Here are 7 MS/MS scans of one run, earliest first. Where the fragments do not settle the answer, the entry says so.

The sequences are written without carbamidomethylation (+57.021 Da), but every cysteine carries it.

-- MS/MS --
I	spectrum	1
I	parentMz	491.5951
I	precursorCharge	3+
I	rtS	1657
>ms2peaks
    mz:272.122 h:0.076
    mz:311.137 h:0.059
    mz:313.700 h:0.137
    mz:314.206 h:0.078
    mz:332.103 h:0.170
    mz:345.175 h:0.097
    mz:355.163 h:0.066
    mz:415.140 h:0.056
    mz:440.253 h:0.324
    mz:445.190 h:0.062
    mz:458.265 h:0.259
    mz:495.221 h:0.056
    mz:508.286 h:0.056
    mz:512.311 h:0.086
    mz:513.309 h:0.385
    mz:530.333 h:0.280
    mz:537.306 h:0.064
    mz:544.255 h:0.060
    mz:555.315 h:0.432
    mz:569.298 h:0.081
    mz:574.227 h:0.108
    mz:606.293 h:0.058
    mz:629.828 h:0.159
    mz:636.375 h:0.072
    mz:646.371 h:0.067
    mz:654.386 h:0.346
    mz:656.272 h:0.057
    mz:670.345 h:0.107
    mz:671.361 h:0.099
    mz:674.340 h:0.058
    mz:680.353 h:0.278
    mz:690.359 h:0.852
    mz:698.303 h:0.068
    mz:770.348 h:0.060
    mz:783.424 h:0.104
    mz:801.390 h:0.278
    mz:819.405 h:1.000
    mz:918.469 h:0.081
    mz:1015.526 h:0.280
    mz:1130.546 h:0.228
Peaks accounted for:
530.333	y5
690.359	y6 +C
819.405	y7 +E
918.469	y8 +V
1015.526	y9 +P
1130.546	y10 +D
629.828	y11 2+ +K
680.353	y12 2+ +T
458.265	b4
555.315	b5 +P
654.386	b6 +V
783.424	b7 +E
513.309	y5-NH3
801.390	y7-H2O
440.253	b4-H2O
537.306	b5-H2O
636.375	b6-H2O
332.103	int CGN
345.175	int TKD
445.190	int CGNL
Proposed peptide: LTKDPVECGNLVK 99%

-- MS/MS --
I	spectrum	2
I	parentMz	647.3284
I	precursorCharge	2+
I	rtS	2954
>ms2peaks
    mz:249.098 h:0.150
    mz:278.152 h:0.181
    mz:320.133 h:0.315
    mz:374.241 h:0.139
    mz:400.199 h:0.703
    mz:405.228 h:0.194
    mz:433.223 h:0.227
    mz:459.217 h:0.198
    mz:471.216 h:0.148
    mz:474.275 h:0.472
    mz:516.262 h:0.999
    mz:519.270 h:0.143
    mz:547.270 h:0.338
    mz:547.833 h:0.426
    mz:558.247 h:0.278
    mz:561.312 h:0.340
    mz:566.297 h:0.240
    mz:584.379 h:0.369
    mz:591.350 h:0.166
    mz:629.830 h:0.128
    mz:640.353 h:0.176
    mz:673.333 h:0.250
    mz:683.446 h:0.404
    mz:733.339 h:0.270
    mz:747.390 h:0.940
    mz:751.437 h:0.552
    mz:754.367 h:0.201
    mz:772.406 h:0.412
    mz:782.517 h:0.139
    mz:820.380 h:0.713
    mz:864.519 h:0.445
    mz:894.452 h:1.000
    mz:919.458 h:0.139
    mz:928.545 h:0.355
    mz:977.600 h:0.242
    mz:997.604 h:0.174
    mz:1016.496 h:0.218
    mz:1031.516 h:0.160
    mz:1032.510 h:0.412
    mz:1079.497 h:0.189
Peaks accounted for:
278.152	y2 +MK
474.275	y4 +PV
561.312	y5 +S
747.390	y6 +W
894.452	y7 +F
1031.516	y8 +H
516.262	y8 2+
400.199	b3 +YVH
547.270	b4 +F
733.339	b5 +W
820.380	b6 +S
459.217	b7 2+ +P
1016.496	b8 +V
519.270	a4
471.216	int HFW
558.247	int HFWS
Proposed peptide: YVHFWSPVMK 99%

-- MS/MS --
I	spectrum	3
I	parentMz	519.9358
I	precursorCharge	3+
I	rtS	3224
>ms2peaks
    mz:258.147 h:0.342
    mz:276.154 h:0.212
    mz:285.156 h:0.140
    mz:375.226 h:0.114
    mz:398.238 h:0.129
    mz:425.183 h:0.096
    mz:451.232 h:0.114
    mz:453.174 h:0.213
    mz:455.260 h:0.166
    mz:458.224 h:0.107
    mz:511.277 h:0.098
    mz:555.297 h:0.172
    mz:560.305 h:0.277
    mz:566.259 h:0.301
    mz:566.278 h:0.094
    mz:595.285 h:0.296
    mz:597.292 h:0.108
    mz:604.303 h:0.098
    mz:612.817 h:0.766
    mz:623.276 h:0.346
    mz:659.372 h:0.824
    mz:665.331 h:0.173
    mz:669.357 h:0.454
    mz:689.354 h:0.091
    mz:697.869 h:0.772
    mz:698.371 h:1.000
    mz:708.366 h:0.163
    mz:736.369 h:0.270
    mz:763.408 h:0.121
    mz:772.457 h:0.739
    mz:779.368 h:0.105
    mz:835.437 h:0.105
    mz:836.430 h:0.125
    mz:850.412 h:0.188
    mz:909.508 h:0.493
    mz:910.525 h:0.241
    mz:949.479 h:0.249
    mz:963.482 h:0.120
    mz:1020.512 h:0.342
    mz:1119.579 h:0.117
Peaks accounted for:
276.154	y2 +EK
375.226	y3 +V
560.305	y5 +NA
659.372	y6 +V
772.457	y7 +I
909.508	y8 +H
455.260	y8 2+
555.297	y10 2+ +AE
612.817	y11 2+ +D
669.357	y12 2+ +I
697.869	y13 2+ +G
258.147	y2-H2O
511.277	y9-NH3 2+
604.303	y11-NH3 2+
689.354	y13-NH3 2+
285.156	int VNA
398.238	int IVNA
451.232	int AEHI
453.174	int DAEH
698.371	y13 2+ 13C
Proposed peptide: YGIDAEHIVNAVEK 99%

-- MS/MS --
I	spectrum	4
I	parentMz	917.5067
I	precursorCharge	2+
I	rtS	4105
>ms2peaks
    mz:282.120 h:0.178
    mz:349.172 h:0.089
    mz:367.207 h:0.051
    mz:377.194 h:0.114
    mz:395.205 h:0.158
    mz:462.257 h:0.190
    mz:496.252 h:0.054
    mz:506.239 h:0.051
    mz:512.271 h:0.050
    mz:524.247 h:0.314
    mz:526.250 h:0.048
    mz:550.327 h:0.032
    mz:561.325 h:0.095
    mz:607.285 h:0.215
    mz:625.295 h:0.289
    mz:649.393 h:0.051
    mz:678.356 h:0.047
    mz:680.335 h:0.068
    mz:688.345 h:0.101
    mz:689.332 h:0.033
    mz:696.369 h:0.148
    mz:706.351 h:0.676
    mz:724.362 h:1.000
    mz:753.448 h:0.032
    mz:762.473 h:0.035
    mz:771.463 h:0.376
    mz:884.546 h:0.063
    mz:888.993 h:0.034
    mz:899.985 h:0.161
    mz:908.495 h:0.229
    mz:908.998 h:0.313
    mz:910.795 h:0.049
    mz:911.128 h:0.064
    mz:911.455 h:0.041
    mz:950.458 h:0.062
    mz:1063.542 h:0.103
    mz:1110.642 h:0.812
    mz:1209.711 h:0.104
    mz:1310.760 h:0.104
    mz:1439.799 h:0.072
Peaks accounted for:
349.172	y3 +SDK
462.257	y4 +L
561.325	y5 +V
771.463	y7 +PL
884.546	y8 +I
1110.642	y10 +PE
1209.711	y11 +V
1310.760	y12 +T
1439.799	y13 +E
888.993	y16 2+ +HSI
282.120	b3 +GHS
395.205	b4 +I
524.247	b5 +E
625.295	b6 +T
724.362	b7 +V
950.458	b9 +PE
1063.542	b10 +I
753.448	y7-H2O
377.194	b4-H2O
506.239	b5-H2O
607.285	b6-H2O
706.351	b7-H2O
367.207	a4
496.252	a5
696.369	a7
908.495	parent-H2O 2+
908.998	parent-NH3 2+
550.327	int PEIPL
649.393	int PEIPLV
Proposed peptide: GHSIETVPEIPLVLSDK 99%

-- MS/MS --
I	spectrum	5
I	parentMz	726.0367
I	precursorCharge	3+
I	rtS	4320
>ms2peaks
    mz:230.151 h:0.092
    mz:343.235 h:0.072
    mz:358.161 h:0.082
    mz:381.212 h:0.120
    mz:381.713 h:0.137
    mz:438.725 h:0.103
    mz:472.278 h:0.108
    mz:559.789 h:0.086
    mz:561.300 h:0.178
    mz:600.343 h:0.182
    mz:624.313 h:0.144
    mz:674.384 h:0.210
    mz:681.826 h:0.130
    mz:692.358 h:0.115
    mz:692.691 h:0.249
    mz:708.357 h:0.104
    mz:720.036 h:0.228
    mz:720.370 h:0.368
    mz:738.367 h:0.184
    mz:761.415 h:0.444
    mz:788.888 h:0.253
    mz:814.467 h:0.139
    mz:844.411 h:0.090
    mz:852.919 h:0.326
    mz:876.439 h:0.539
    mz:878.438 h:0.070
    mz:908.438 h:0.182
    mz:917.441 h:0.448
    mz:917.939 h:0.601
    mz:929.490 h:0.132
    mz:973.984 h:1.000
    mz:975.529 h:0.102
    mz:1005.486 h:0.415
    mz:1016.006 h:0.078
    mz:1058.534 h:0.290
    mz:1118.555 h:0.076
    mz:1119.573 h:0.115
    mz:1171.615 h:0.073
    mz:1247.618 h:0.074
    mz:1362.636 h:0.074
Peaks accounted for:
561.300	y4
674.384	y5 +L
761.415	y6 +S
381.212	y6 2+
876.439	y7 +D
438.725	y7 2+
1005.486	y8 +E
559.789	y9 2+ +L
1247.618	y10 +E
624.313	y10 2+
1362.636	y11 +D
681.826	y11 2+
738.367	y12 2+ +L
788.888	y13 2+ +T
852.919	y14 2+ +Q
917.441	y15 2+ +E
973.984	y16 2+ +L
692.358	y17 3+ +K
230.151	b2 +TK
343.235	b3 +L
472.278	b4 +E
600.343	b5 +Q
814.467	b7 +TL
929.490	b8 +D
1058.534	b9 +E
1171.615	b10 +L
708.357	b12 2+ +ED
844.411	y14-NH3 2+
908.438	y15-H2O 2+
720.036	parent-H2O 3+
720.370	parent-NH3 3+
358.161	int LDE
692.691	y17 3+ 13C
917.939	y15 2+ 13C
Proposed peptide: TKLEQTLDELEDSLEREK 99%

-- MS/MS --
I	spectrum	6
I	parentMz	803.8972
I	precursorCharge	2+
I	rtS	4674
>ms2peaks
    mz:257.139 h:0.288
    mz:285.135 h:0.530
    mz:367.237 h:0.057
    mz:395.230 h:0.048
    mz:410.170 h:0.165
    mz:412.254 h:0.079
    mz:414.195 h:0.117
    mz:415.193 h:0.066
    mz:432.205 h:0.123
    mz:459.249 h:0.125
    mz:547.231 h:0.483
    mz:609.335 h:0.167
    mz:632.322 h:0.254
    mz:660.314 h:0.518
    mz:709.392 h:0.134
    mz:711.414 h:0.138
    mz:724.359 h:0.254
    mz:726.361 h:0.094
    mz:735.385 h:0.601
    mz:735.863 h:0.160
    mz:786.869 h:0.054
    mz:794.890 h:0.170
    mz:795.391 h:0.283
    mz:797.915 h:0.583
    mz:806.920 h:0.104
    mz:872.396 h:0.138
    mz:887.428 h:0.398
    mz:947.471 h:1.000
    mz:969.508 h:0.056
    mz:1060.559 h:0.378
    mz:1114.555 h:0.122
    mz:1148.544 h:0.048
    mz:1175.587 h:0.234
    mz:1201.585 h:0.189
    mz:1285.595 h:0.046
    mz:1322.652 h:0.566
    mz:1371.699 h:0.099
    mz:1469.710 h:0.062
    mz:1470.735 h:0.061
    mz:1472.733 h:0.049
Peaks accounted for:
459.249	y3 +HFR
735.385	y5 +YL
947.471	y7 +PD
1060.559	y8 +L
1175.587	y9 +D
1322.652	y10 +F
1469.710	y11 +F
285.135	b2 +HF
432.205	b3 +F
547.231	b4 +D
660.314	b5 +L
872.396	b7 +PD
1148.544	b9 +YL
1285.595	b10 +H
726.361	y11-H2O 2+
414.195	b3-H2O
257.139	a2
632.322	a5
794.890	parent-H2O 2+
795.391	parent-NH3 2+
410.170	int FFD
Proposed peptide: HFFDLPDYLHFR 99%

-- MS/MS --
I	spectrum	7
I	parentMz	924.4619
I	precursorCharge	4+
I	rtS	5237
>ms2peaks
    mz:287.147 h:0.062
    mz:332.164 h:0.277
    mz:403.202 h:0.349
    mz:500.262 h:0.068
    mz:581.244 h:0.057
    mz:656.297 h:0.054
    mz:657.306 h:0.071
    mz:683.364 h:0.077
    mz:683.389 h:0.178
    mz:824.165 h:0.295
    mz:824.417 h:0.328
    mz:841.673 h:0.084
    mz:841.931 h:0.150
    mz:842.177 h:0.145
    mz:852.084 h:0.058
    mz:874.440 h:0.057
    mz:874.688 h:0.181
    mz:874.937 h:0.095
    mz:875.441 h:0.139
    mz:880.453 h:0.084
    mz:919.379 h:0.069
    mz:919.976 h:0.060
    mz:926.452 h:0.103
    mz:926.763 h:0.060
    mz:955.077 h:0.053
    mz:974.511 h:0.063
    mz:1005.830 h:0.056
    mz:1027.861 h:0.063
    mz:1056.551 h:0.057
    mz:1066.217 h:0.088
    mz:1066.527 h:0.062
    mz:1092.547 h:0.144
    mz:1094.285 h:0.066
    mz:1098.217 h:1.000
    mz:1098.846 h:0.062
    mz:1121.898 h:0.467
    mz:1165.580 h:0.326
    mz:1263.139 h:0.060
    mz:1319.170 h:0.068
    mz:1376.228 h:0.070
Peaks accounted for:
683.389	y5
880.453	y15 2+
1319.170	y23 2+
1098.217	y29 3+
1121.898	y30 3+ +A
841.673	y30 4+
1165.580	y31 3+ +M
874.440	y31 4+
332.164	b3 +SIM
403.202	b4 +A
500.262	b5 +P
919.976	parent-H2O 4+
841.931	y30 4+ 13C
842.177	y30 4+ 13C2
874.688	y31 4+ 13C
874.937	y31 4+ 13C2
Proposed peptide: SIMAPDCGLILSDGSYVRPHTAVDQSLQFFITR 60%

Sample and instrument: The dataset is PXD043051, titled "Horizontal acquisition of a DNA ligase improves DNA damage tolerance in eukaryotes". The sample was taken from Adineta vaga. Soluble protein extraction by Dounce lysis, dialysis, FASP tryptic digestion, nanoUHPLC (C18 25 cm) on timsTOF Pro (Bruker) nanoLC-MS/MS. The sample: material: whole animal soluble protein extract. Digestion protease: trypsin. Data were collected on timsTOF Pro.